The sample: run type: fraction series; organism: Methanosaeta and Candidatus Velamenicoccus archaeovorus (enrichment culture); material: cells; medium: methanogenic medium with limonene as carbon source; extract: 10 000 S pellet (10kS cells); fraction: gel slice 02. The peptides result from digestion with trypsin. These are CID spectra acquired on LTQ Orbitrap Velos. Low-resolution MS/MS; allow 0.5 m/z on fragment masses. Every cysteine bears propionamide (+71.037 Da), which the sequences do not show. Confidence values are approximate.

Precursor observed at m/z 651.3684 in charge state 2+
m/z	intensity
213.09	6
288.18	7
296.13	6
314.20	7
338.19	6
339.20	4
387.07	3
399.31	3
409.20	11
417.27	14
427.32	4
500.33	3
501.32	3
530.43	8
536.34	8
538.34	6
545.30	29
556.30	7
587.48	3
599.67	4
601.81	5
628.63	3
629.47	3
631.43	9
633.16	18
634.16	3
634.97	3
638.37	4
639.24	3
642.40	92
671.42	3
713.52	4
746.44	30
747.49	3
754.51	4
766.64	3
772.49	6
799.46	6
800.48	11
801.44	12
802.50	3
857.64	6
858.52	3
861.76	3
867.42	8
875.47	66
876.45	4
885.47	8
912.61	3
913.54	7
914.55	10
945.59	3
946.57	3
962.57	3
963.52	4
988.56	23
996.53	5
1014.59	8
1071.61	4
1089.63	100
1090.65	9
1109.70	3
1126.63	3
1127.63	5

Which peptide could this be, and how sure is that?
VITIEDTLELR (prob. 0.99)

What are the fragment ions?
1089.63 y9 | 642.40 precursor-H2O^2 | 875.47 y7 | 746.44 y6 | 545.30 y9^2 | 988.56 y8 | 417.27 y3 | 409.20 b4-H2O | 1090.65 y9 isotope | 631.43 y5 | 530.43 y4 | 536.34 y9-H2O^2 | 867.42 b8-H2O | 885.47 b8 | 1014.59 b9 | 288.18 y2 | 556.30 b5 | 314.20 b3 | 213.09 b2 | 538.34 b5-H2O | 772.49 b7 | 296.13 b3-H2O | 996.53 b9-H2O | 601.81 y10^2 | 1127.63 b10 | 876.45 y7 isotope | 754.51 b7-H2O | 1071.61 y9-H2O | 427.32 b4 | 671.42 b6 | 1109.70 b10-H2O | 747.49 y6 isotope